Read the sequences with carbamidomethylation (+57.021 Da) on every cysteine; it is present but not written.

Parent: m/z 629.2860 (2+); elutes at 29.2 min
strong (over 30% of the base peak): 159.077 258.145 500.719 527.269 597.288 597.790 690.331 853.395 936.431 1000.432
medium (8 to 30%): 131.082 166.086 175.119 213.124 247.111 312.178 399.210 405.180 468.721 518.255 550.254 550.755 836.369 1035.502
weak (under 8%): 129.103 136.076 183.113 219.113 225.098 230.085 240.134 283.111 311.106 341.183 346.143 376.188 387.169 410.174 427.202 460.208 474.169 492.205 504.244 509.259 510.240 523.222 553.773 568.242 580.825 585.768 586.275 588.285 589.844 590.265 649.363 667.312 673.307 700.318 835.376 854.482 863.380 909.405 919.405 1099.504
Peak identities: 175.119 = y1 +R, 312.178 = y2 +H, 399.210 = y3 +S, 527.269 = y4 +Q, 690.331 = y5 +Y, 853.395 = y6 +Y, 427.202 = y6++, 1000.432 = y7 +M(ox), 500.719 = y7++, 1099.504 = y8 +V, 550.254 = y8++, 585.768 = y9++ +A, 159.077 = b2 +SA, 258.145 = b3 +V, 405.180 = b4 +M(ox), 568.242 = b5 +Y, 509.259 = y4-H2O, 510.240 = y4-NH3, 673.307 = y5-NH3, 836.369 = y6-NH3, 936.431 = y7-CH4SO, 468.721 = y7-CH4SO++, 492.205 = y7-NH3++, 1035.502 = y8-CH4SO, 518.255 = y8-CH4SO++, 553.773 = y9-CH4SO++, 240.134 = b3-H2O, 341.183 = b4-CH4SO, 387.169 = b4-H2O, 504.244 = b5-CH4SO, 667.312 = b6-CH4SO, 131.082 = a2, 597.288 = prec-CH4SO++, 225.098 = int(SH), 247.111 = int(VM(ox)), 283.111 = int(M(ox)Y-CO), 311.106 = int(M(ox)Y), 410.174 = int(VM(ox)Y), 474.169 = int(M(ox)YY), 136.076 = Imm-Y, 550.755 = y8++ iso1, 597.790 = prec-CH4SO++ iso1
Best candidate: SAVM(ox)YYQSHR
Estimated probability: 99%
Could also be: none
PTMs: oxidation on M4; Chemical formula: C54H80N16O17S; Calculated mass: 1256.5608 Da; Mass error: -2.7 ppm; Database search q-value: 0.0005; Order not shown by the fragments: none

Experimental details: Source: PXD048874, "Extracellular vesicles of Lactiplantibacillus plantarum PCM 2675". The sample: organism: Lactiplantibacillus plantarum; strain: PCM 2675; material: extracellular vesicles; medium: MRS agar. Protease: trypsin. The measurements were made on Q Exactive HF.